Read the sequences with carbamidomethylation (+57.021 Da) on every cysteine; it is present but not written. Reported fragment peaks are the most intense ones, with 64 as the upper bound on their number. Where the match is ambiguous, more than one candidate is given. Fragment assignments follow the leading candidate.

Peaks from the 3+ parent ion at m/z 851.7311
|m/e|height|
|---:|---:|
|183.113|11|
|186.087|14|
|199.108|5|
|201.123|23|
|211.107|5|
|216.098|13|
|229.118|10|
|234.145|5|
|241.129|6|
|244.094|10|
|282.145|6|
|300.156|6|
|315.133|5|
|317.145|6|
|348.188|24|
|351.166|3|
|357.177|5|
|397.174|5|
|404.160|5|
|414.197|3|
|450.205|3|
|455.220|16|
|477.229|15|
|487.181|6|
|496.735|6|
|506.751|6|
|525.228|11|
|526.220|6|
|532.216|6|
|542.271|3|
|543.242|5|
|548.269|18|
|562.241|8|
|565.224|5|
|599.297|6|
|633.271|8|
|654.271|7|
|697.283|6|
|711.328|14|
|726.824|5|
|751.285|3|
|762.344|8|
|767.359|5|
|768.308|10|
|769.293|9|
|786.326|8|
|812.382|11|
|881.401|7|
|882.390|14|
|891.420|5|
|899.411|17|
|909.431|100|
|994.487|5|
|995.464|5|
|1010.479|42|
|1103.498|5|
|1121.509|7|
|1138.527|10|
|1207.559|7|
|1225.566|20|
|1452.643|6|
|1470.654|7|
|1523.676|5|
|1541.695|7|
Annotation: y9 909.43 | y10 1010.48 | y4 348.19 | a2 201.12 | y12 1225.57 | y6 548.27 | b9 899.41 | y9++ 455.22 | y5 477.23 | AN internal 186.09 | y7 711.33 | b9-NH3 882.39 | SQ internal 216.10 | b5-H2O 525.23 | y8 812.38 | b2 229.12 | b8-H2O 768.31 | NE internal 244.09 | y11 1138.53 | b8-NH3 769.29 | y16-H2O++ 762.34 | b8 786.33 | y15 1470.65 | y16 1541.70 | b9-H2O 881.40 | y12-H2O 1207.56 | y11-NH3 1121.51 | b7-H2O 697.28 | b3 300.16 | b5-NH3 526.22 | y10-H2O++ 496.74 | b3-H2O 282.15 | y15-H2O 1452.64 | SQT internal 317.15 | y2 234.15 | b5 543.24 | b10-H2O 994.49 | y9-H2O 891.42 | b4-NH3 397.17 | y15-H2O++ 726.82 | GDAL internal 357.18 | y16-H2O 1523.68 | b10-NH3 995.46 | GMSQ internal 404.16 | TP internal 199.11 | b2-H2O 211.11 | b4 414.20
First choice: EVANEGDALIAGGMSQTPTYAEGGSK
Confidence: 0.99
Mods: none
Monoisotopic mass: 2552.1701 Da
Intensity explained: 85%
Backbone bonds with an ion: 18 of 25
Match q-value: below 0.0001

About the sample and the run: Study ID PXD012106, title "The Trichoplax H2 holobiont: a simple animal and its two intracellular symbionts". The analysed material came from Trichoplax sp. H2. Proteolytic enzyme: trypsin. Spectra from Q Exactive, fragmentation method HCD.